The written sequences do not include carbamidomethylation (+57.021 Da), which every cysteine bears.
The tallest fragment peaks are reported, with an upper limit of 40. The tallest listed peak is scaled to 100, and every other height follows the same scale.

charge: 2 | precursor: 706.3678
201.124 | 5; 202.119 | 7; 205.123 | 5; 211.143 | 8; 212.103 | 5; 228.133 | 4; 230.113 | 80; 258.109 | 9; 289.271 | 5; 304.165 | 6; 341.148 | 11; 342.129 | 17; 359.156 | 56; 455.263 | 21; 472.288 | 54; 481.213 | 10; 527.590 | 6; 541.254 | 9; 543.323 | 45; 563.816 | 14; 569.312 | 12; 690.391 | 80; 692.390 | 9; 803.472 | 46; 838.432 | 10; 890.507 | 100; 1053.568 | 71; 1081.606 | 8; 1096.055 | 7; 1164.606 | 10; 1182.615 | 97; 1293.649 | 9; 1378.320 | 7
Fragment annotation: int. SI 201.12, a2 202.12, int. PL 211.14, b2-H2O 212.10, b2 230.11, int. QE 258.11, b3-H2O 341.15, b3-NH3 342.13, b3 359.16, y4-NH3 455.26, y4 472.29, y5 543.32, y6 690.39, y7 803.47, y8 890.51, y9 1053.57, y10-H2O 1164.61, y10 1182.62, y11-NH3 1293.65
Top hit: TQEYSIFAPLSR
Posterior probability: 99%
Could also be: n/a
Elemental formula: C64H98N16O20
Monoisotopic mass: 1410.7143 Da
Share of listed intensity explained: 87%
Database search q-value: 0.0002
Order taken from the database: T1-Q2, P9-R12

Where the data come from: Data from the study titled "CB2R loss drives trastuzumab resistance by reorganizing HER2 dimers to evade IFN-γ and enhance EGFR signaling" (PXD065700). organism=Homo sapiens. Recorded for this sample: strain: HEK293T; material: cells; genotype: HER2 overexpression. Digestion protease: trypsin. Spectra from Q Exactive, fragmentation method HCD.